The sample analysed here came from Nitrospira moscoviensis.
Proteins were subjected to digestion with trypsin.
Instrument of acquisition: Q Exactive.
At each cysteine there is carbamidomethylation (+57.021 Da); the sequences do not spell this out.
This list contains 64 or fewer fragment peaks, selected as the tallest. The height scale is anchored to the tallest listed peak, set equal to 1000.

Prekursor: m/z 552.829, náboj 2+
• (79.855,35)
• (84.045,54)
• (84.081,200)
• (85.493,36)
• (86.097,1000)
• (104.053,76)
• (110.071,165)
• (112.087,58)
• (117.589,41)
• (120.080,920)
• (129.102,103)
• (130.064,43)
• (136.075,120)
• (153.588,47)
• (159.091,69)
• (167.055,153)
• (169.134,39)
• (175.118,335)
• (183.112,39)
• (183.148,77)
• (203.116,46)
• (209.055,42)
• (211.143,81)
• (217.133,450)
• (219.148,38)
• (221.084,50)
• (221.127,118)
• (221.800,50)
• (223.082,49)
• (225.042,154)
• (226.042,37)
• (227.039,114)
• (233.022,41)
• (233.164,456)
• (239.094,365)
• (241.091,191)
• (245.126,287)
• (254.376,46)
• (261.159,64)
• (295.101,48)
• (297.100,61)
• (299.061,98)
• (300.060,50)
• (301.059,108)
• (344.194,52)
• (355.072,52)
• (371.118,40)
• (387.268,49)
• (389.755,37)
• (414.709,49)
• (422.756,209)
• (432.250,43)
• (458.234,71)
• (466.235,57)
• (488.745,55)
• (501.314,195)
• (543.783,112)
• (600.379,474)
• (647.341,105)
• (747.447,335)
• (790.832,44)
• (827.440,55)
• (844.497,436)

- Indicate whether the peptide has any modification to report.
  None.

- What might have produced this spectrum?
  1) FLPFVNLVR (confidence 99%)

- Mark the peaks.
  L/I immonium = 86.097, R-NH3 immonium = 112.087, F immonium = 120.080, y1 = 175.118, int LP-CO = 183.148, int LP = 211.143, int PF-CO = 217.133, a2 = 233.164, int PF = 245.126, b2 = 261.159, int PFV = 344.194, y3 = 387.268, y7^2 = 422.756, int PFVN = 458.234, y4 = 501.314, y5 = 600.379, y6 = 747.447, y7 = 844.497

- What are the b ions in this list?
  b2.

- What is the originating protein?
  Uncharacterized protein (NITMOv2_2515, A0A0K2GDB2), residues 120 to 128.